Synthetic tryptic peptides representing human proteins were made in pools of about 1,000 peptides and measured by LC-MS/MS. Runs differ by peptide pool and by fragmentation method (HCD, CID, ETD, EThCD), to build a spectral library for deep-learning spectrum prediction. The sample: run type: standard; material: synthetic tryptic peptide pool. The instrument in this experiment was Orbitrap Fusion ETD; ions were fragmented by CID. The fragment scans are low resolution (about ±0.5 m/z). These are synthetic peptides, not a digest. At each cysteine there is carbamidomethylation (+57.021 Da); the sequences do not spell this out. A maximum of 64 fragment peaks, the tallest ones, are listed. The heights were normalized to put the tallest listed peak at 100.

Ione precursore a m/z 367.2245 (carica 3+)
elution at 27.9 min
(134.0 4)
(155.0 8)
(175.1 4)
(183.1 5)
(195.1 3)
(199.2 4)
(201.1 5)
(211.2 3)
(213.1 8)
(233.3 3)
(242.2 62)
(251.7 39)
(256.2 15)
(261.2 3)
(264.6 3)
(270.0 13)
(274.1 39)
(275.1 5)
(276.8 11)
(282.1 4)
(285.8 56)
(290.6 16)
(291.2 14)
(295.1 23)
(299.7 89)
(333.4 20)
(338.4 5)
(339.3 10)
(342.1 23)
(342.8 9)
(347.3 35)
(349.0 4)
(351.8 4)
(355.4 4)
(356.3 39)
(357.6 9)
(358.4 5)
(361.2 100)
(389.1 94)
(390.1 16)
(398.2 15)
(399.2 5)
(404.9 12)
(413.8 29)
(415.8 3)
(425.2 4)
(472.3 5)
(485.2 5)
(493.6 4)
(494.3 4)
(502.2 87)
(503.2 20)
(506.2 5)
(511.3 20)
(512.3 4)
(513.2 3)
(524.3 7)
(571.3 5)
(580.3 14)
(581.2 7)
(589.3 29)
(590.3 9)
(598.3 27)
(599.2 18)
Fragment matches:
175.1,y_1 +R
274.1,y_2 +V
389.1,y_3 +D
502.2,y_4 +L
251.7,y_4(2+)
589.3,y_5 +S
295.1,y_5(2+)
351.8,y_6(2+) +L
415.8,y_7(2+) +Q
270.0,b_2 +IR
398.2,b_3 +Q
511.3,b_4 +L
598.3,b_5 +S
299.7,b_5(2+)
356.3,b_6(2+) +L
413.8,b_7(2+) +D
342.8,y_6-H2O(2+)
580.3,b_5-H2O
290.6,b_5-H2O(2+)
347.3,b_6-H2O(2+)
404.9,b_7-H2O(2+)
242.2,a_2
256.2,b_4(2+) or y_2-H2O
361.2,parent-H2O(3+)
390.1,y_3 M+1
399.2,b_3 M+1
503.2,y_4 M+1
512.3,b_4 M+1
581.2,b_5-H2O M+1
590.3,y_5 M+1
Interpretation: IRQLSLDVR
P(correct): 99%
PTMs: none; Mass error: +0.7 ppm; Share of listed intensity explained: 76%; Bond coverage: 7 of 8; Termini: one end was not made by the enzyme; Order not fixed by the main ion series: I1-R2